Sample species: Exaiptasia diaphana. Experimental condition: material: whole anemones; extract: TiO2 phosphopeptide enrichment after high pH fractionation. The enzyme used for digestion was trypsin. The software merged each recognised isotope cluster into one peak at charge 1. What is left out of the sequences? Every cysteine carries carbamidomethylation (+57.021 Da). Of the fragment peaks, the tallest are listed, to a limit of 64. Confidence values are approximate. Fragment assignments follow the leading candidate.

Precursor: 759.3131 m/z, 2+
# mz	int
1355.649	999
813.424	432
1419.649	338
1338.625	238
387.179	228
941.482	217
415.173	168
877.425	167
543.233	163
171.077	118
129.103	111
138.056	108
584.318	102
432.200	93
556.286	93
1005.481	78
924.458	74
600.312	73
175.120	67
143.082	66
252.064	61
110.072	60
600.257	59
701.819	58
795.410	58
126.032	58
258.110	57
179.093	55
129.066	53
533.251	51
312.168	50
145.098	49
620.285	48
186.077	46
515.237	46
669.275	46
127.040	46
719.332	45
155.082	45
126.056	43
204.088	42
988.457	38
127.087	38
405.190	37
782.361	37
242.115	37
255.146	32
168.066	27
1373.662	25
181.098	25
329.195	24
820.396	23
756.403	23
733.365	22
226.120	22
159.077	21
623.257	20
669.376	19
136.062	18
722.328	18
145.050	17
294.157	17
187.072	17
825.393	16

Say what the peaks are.
813.42  y9-CH4SO
941.48  y10-CH4SO
415.17  b4-H3PO4
877.43  y9
543.23  b5-H3PO4
556.29  y6-CH4SO
1005.48  y10
175.12  y1
110.07  Imm-H
600.26  b6-H3PO4
533.25  y5
312.17  y3-NH3
620.29  y6
988.46  y10-NH3
255.15  y2-NH3
181.10  a2
329.20  y3
820.40  y8
756.40  y8-CH4SO
733.37  y7

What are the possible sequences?
#1 (-17.03)-QPS(+79.97)HQGSISGM(+15.99)GPR: 0.99

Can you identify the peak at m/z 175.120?
The peak at m/z 175.120 is the ion y1, which here means the last residue (R), charge 1+.